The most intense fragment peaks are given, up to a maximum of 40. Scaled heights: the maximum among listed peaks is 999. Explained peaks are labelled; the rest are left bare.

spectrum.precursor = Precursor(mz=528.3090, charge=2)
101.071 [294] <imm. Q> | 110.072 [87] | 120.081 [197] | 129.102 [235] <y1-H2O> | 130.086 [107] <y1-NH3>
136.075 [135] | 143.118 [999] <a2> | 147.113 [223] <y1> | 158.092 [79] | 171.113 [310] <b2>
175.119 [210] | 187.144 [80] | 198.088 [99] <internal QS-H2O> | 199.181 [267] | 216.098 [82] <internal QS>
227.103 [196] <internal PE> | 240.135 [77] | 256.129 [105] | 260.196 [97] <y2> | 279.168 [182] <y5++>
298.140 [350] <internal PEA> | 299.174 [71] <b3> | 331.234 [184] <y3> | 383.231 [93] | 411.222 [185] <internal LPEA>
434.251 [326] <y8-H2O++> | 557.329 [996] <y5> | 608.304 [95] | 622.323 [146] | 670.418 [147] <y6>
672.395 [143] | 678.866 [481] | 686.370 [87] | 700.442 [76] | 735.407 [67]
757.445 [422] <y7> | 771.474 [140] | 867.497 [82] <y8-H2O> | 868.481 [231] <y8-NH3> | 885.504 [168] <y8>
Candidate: AVQSLPEALK
Conf.: very strong
Modifications: none
Chemical formula: C47H82N12O15
Theoretical neutral mass: 1054.6023 Da
Intensity explained: 70%
Bonds covered: 7 of 9
From protein: Sulfotransferase (CHST4, A0A3Q2HU28)
Organism: Equus caballus
Measured neutral mass: 1054.603 Da
Residues whose order the peaks leave open: A1-V2, P6-E7

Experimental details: The sample was taken from Equus caballus. Digestion of the proteins employed trypsin. Fragmentation by HCD; spectra measured on Q Exactive HF.